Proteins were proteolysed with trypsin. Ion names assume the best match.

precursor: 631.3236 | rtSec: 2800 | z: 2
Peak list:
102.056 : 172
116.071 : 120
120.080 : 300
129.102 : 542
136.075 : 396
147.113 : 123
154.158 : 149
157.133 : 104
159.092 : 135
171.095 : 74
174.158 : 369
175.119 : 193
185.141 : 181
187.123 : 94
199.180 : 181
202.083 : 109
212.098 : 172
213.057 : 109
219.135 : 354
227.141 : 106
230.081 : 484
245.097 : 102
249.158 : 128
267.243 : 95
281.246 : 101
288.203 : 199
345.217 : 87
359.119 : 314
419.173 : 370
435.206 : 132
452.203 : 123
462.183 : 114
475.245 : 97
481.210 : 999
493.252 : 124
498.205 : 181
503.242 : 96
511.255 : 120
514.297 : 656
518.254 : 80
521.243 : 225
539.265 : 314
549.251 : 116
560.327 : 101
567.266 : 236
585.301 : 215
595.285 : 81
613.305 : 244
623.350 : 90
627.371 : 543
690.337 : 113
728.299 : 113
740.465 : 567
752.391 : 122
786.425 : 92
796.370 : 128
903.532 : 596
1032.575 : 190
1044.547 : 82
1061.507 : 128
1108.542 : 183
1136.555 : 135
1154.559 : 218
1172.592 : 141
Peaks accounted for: 175.119 y1 +R, 288.203 y2 +L, 514.297 y4 +PE, 740.465 y6 +LL, 903.532 y7 +Y, 1032.575 y8 +E, 359.119 b3 +NDE, 202.083 a2, 102.056 imm. E, 136.075 imm. Y
Proposed sequence: NDEYLLPELR, confident
Modifications: none | Mass error: -1.9 ppm | Bonds covered: 6 of 9 | Neutral mass: 1260.633 Da | Order not fixed by the main ion series: N1-D2, P7-E8